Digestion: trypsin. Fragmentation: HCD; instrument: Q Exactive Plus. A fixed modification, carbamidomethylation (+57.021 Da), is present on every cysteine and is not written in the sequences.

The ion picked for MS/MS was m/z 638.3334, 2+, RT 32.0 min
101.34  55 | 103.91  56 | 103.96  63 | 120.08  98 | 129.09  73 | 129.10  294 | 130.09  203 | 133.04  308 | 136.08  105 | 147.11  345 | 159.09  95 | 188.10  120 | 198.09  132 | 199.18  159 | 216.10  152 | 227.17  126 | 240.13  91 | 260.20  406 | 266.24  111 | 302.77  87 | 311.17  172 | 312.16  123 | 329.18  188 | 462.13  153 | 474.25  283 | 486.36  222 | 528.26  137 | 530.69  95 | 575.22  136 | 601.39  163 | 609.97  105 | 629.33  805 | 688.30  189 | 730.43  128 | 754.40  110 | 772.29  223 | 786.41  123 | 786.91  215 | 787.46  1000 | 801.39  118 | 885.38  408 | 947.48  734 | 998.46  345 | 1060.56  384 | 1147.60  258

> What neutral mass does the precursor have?
Computed: 1274.652 Da. Method: (m/z − 1.00728) × 2.

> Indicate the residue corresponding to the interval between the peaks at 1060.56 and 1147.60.
The difference is 87.04, which corresponds to serine (S), residue mass 87.03.

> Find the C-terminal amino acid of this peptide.
That is lysine (K).

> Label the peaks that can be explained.
129.10 [y1-H2O], 130.09 [y1-NH3], 133.04 [imm. C(cam)], 147.11 [y1], 188.10 [a2], 198.09 [b2-H2O], 199.18 [internal LI-CO], 216.10 [b2], 227.17 [internal LI], 260.20 [y2], 311.17 [b3-H2O], 312.16 [b3-NH3], 329.18 [b3], 462.13 [internal CGED], 474.25 [y8(2+)], 486.36 [y4], 601.39 [y5], 629.33 [precursor-H2O(2+)], 730.43 [y6], 772.29 [b7-H2O], 787.46 [y7], 885.38 [b8-H2O], 947.48 [y8], 998.46 [b9-H2O], 1060.56 [y9], 1147.60 [y10]

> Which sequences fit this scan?
QSLCGEDLIIK (secure, 99%)

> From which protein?
TAR DNA-binding protein 43 (TARDBP, Q13148), residues 241 to 251.

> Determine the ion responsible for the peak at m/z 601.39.
m/z 601.39 is y5: the last 5 residues (DLIIK), charge 1+.